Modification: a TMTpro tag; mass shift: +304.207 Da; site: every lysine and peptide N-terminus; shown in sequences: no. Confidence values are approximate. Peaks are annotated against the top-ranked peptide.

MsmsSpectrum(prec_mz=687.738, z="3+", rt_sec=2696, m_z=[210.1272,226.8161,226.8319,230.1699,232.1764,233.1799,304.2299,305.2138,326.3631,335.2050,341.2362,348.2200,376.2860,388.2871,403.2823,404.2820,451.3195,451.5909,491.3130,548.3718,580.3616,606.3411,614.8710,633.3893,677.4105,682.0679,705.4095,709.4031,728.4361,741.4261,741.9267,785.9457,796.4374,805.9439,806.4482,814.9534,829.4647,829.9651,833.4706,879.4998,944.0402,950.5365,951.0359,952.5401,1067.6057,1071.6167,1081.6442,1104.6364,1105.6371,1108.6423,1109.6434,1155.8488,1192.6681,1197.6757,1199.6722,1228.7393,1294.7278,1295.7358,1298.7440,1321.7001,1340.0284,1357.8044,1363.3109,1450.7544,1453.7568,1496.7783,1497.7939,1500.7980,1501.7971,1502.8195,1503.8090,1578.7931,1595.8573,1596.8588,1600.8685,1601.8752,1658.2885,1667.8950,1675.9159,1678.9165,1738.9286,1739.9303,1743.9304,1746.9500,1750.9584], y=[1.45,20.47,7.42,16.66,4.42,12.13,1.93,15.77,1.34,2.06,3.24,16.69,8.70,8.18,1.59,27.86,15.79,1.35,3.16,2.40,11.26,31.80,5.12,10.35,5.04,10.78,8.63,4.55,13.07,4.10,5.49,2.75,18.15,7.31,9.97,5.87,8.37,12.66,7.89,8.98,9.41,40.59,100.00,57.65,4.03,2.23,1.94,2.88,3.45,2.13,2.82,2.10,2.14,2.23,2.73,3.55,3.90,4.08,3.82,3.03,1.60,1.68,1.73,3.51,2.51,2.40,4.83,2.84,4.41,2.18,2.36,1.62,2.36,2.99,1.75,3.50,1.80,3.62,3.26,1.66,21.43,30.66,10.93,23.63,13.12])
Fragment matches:
ion	m/z
y1	451.3195
y2	580.3616
y3	709.4031
y4	796.4374
y5	1228.7393
y5++	614.8710
y7++	728.4361
y8++	785.9457
y9++	829.4647
b1	404.2820
b2	491.3130
b3	606.3411
b4	705.4095
b5	833.4706
b6++	633.3893
b8++	741.4261
b9++	805.9439
a1	376.2860
a4	677.4105
prec-NH3+++	682.0679
cleaved tag	305.2138
b8++ isotope	741.9267
b9++ isotope	806.4482
y9++ isotope	829.9651
Proposed peptide: VSDVQKSEEK (near certain, 99%)
Formula: C71[13C]21H156N16[15N]6O29
Intensity explained: 33%
Bond coverage: 9 of 9
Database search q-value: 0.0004
Observed mass: 2060.192 Da
Order not shown by the fragments: none

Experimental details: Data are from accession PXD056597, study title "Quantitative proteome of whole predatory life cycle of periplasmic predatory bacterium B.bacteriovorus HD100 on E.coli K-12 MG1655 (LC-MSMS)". Sample from Bdellovibrio bacteriovorus HD100. Sample conditions: strain: HD100 and K-12 MG1655; material: cell pellet; genotype: wild type; medium: Ca/HEPES buffer. Digested with trypsin. Measurements were performed with Orbitrap Fusion Lumos as the instrument.